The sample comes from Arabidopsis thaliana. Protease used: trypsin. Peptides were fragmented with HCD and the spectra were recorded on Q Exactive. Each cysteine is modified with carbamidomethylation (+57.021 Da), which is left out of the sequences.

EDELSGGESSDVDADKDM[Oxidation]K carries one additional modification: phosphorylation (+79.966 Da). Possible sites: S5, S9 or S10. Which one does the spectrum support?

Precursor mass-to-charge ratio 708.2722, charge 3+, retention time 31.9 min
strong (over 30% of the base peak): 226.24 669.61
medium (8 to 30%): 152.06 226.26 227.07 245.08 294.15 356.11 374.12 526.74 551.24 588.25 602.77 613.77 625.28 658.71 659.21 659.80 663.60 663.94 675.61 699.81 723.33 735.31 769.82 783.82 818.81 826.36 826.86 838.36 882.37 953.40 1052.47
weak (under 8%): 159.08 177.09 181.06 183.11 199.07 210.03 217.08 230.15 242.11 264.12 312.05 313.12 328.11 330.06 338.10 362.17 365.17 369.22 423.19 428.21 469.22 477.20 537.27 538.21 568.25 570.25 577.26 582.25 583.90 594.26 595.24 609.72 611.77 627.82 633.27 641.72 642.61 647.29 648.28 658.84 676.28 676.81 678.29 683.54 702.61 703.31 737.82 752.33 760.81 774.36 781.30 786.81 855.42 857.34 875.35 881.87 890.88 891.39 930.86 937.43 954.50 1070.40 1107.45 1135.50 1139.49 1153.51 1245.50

Assigned site S5: EDELS[Phospho]GGESSDVDADKDM[Oxidation]K. There is a fit between y11++ at 613.77, y12++ at 678.29 and y14++ at 735.31 and S5, and none between y11++ at 613.77, y12++ at 678.29 and y14++ at 735.31 and S9. There is a fit between y10++ at 570.25, y11++ at 613.77 and y14++ at 735.31 and S5, and none between y10++ at 570.25, y11++ at 613.77 and y14++ at 735.31 and S10.

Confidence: 99%
Peak labels:
769.82  y15-H3PO4++
818.81  y15++
735.31  y14++
826.86  y16-H3PO4++ iso1
294.15  y2+
826.36  y16-H3PO4++
245.08  b2+
838.36  y7+
675.61  p-H3PO4+++
374.12  b3+
526.74  y9++
227.07  b2-H2O+
356.11  b3-H2O+
613.77  y11++
1052.47  y9+
723.33  y6+
570.25  y10++
217.08  a2+
891.39  y17-H3PO4++ iso1
875.35  y16++
469.22  y8++
678.29  y12++
774.36  y7-CH4SO+
362.17  y6++
890.88  y17-H3PO4++
537.27  y4+
702.61  p-NH3+++
583.90  y16+++
230.15  y2-CH4SO+
930.86  y17-H2O++
1139.49  y10+
786.81  y15-CH4SO++
937.43  y8+
703.31  y14-CH4SO++